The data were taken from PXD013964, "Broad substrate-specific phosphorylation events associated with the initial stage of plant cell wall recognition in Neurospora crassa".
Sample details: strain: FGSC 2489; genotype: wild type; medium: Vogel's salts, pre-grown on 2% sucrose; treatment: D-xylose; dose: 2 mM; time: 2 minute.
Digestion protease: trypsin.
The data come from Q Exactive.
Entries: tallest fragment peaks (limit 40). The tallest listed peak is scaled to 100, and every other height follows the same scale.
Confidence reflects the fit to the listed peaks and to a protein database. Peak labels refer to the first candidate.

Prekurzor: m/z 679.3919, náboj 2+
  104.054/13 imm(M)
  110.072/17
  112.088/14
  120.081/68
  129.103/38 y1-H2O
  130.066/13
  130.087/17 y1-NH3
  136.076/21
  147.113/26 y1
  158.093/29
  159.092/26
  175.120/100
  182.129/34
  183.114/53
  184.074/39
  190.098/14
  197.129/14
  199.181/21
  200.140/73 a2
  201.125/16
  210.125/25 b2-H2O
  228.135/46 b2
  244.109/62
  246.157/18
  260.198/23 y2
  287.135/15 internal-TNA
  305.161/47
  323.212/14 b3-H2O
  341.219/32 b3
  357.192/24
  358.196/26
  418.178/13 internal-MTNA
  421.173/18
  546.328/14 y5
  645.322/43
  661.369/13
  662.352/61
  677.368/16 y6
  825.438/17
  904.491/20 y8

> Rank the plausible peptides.
QVLINLMTNAIK
Posterior probability: 90%
Alternatives: none

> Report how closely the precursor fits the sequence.
The expected m/z is 679.3972, making the error -7.8 ppm.

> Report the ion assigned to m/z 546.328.
The ion y5 accounts for m/z 546.328: the last 5 residues (TNAIK), charge 1+.

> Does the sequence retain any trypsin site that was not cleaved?
Missed cleavages: none.